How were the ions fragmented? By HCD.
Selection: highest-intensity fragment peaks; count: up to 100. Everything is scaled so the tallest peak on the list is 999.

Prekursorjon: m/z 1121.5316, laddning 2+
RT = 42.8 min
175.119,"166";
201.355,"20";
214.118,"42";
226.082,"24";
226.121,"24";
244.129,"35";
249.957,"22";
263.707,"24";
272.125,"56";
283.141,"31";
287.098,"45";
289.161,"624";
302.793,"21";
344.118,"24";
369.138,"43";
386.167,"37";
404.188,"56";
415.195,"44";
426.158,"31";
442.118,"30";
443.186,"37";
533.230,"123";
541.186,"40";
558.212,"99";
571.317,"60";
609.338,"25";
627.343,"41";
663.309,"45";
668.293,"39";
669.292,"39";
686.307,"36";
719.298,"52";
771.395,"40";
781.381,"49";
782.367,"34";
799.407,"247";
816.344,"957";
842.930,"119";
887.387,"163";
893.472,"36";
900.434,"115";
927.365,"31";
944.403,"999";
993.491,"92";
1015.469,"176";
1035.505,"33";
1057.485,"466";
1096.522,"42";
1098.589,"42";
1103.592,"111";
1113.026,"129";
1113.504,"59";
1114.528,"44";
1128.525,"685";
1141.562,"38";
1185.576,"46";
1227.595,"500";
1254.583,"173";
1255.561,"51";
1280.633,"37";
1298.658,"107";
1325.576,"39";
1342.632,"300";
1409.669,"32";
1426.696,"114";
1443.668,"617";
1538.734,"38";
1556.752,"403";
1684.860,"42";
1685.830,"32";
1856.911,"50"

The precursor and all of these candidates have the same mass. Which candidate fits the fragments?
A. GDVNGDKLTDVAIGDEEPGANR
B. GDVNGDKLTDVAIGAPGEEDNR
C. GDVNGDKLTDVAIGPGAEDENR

Answer: B

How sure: very strong, 99%
Annotation: 175.119: y1; 289.161: y2; 404.188: y3; 533.230: y4; 719.298: y6; 816.344: y7; 887.387: y8; 944.403: y9; 1057.485: y10; 1128.525: y11; 1227.595: y12; 1342.632: y13; 1443.668: y14; 1556.752: y15; 1684.860: y16; 842.930: y16²⁺; 1856.911: y18; 1035.505: y20²⁺; 272.125: b3; 386.167: b4; 443.186: b5; 558.212: b6; 686.307: b7; 799.407: b8; 900.434: b9; 1015.469: b10; 1114.528: b11; 1185.576: b12; 1298.658: b13; 1426.696: b15; 927.365: y9-NH3; 1325.576: y13-NH3; 663.309: y13-NH3²⁺; 1538.734: y15-H2O; 369.138: b4-NH3; 426.158: b5-NH3; 541.186: b6-NH3; 668.293: b7-H2O; 669.292: b7-NH3; 781.381: b8-H2O; 782.367: b8-NH3; 1096.522: b11-H2O; 1280.633: b13-H2O; 1409.669: b15-NH3; 244.129: a3; 415.195: a5; 771.395: a8; 1113.026: p-NH3²⁺; 214.118: internal VN; 283.141: internal GAPG; 287.098: internal NGD